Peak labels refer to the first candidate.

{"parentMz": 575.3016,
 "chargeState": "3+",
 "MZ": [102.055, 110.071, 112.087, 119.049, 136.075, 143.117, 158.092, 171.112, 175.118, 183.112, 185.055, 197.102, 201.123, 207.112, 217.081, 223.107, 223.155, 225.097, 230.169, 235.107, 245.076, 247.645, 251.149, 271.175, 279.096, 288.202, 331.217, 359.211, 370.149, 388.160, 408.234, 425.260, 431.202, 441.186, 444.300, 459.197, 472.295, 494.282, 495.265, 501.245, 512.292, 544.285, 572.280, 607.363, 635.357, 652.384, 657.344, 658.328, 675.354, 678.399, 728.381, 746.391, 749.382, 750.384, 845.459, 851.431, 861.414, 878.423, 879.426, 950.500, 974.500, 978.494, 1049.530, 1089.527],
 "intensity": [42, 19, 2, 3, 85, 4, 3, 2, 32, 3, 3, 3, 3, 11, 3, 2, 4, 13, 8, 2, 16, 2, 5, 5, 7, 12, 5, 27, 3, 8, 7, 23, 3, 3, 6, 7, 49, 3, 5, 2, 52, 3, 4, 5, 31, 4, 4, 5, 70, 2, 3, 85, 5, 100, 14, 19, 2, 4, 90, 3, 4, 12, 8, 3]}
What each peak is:
175.118  y1
288.202  y2
425.260  y3
512.292  y4
675.354  y5
746.391  y6
845.459  y7
974.500  y8
1089.527  y9
359.211  b1
472.295  b2
635.357  b3
750.384  b4
879.426  b5
978.494  b6
1049.530  b7
158.092  y1-NH3
271.175  y2-NH3
408.234  y3-NH3
494.282  y4-H2O
495.265  y4-NH3
247.645  y4-H2O^2
657.344  y5-H2O
658.328  y5-NH3
728.381  y6-H2O
861.414  b5-H2O
331.217  a1
444.300  a2
607.363  a3
851.431  a5
950.500  a6
143.117  internal VA-CO
171.112  internal VA
197.102  internal SH-CO
207.112  internal AY-CO
217.081  internal DE-CO
223.155  internal HI-CO
225.097  internal SH
235.107  internal AY
245.076  internal DE
251.149  internal HI
279.096  internal YD
370.149  internal YSH-H2O
388.160  internal YSH
459.197  internal AYSH
501.245  internal YSHI
102.055  imm. E
110.071  imm. H
112.087  imm. R-NH3
136.075  imm. Y
230.169  tag ion
Call: [+229.1629]-ELYDEVAYSHIR
Confidence in the match: 0.99
Runners-up: -
Chemical formula: C75[13C]4H119N18[15N]O24; Calculated monoisotopic mass: 1722.8780 Da; Precursor mass error: +2.9 ppm; Intensity explained: 96%; Source protein: NACHT domain-containing protein (NEMVEDRAFT_v1g219373, A7SY65); Organism: Nematostella vectensis

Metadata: Sample source (organism): Nematostella vectensis. Digested with trypsin. What were the spectra measured on? Q Exactive.